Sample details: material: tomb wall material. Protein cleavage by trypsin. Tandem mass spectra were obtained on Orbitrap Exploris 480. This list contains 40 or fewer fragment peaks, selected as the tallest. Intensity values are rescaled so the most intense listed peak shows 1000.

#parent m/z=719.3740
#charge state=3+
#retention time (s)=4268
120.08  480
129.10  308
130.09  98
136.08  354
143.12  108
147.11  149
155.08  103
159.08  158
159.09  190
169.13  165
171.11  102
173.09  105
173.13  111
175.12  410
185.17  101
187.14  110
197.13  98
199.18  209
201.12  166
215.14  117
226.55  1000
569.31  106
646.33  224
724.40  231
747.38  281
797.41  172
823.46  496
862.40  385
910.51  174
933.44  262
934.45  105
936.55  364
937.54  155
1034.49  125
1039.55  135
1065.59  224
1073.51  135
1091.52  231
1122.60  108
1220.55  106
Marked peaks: none
Hits: not identified
Measured neutral mass: 2155.100 Da